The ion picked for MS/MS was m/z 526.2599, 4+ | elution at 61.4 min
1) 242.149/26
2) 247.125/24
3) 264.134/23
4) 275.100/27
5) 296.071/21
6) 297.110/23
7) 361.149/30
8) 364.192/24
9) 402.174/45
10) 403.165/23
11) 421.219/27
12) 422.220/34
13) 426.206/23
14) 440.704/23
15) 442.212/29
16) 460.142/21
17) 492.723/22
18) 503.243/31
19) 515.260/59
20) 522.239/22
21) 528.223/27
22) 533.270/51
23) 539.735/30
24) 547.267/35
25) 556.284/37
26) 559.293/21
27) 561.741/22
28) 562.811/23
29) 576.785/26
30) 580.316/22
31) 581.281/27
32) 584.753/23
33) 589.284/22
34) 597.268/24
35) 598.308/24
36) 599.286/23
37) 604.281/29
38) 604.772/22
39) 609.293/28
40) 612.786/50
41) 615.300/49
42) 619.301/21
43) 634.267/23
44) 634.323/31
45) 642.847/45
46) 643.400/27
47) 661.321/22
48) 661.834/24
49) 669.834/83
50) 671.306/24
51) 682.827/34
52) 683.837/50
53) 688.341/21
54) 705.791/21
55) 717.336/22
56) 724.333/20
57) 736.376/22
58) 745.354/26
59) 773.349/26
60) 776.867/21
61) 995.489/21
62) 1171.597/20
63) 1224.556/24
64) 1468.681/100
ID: QYQITMLDNLHNFHEAK
Probability: 90%
Runners-up: nothing close
Modifications: none
Explained intensity: 28%
Backbone bonds with an ion: 5 of 16
Order not fixed by the main ion series: Q1-I4, M6-L7, D8-N9, L10-H11, N12-K17
Annotation: {"264.134": "a2", "275.100": "b2-17", "402.174": "b3-18", "403.165": "b3-17", "515.260": "b4-18", "533.270": "b4", "604.281": "y10-17^2", "612.786": "y10^2", "634.323": "b5", "745.354": "y6", "776.867": "y13-17^2", "995.489": "y8", "1224.556": "y10", "1468.681": "y12"}

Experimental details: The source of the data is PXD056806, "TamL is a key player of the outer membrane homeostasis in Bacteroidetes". Organism: Flavobacterium johnsoniae. Enzymatic digestion was performed using trypsin. Instrument = timsTOF Pro.